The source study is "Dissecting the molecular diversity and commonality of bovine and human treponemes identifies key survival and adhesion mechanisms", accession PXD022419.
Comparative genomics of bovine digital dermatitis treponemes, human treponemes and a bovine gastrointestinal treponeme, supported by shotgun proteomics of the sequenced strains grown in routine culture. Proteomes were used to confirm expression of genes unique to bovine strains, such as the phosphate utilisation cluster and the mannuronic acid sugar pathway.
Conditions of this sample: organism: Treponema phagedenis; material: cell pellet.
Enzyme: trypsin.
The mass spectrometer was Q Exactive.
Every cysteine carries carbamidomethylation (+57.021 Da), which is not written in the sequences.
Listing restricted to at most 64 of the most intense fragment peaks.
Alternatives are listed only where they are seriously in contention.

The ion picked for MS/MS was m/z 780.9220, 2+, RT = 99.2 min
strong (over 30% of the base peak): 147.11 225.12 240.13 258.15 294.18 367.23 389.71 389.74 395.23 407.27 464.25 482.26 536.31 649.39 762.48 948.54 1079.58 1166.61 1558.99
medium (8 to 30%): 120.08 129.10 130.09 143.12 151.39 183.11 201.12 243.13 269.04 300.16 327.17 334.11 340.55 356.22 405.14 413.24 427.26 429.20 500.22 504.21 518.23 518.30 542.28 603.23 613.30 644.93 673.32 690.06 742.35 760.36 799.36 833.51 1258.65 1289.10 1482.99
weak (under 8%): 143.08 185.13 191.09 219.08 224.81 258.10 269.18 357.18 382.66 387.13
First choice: (-17.03)-QLGLSMDALLEIFK (prob. 99%)
Modifications: cyclisation to pyroglutamate on the N-terminus
Molecular formula: C72H117N15O21S
Monoisotopic mass: 1559.8269 Da
Precursor error: +1.6 ppm
Intensity explained: 70%
Bonds covered: 11 of 13
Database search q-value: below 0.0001
Order taken from the database: Q1-L2, G3-L4
Annotation:
| m/z | ion |
|---|---|
| 948.54 | y8 |
| 482.26 | b5 |
| 1166.61 | y10 |
| 367.23 | a4 |
| 294.18 | y2 |
| 536.31 | y4 |
| 464.25 | b5-H2O |
| 1079.58 | y9 |
| 407.27 | y3 |
| 225.12 | b2 |
| 762.48 | y6 |
| 649.39 | y5 |
| 147.11 | y1 |
| 240.13 | GLS-H2O internal |
| 258.15 | GLS internal |
| 395.23 | b4 |
| 129.10 | y1-H2O |
| 833.51 | y7 |
| 356.22 | LLE internal |
| 120.08 | imm. F |
| 334.11 | SMD internal |
| 183.11 | LS-H2O internal |
| 243.13 | LE internal |
| 405.14 | SMDA internal |
| 413.24 | DALL internal |
| 613.30 | b6 |
| 799.36 | b8 |
| 427.26 | ALLE internal |
| 518.30 | y4-H2O |
| 130.09 | y1-NH3 |
| 201.12 | LS internal |
| 300.16 | DAL internal |
| 219.08 | SM internal |
| 185.13 | AL internal |
| 191.09 | SM-CO internal |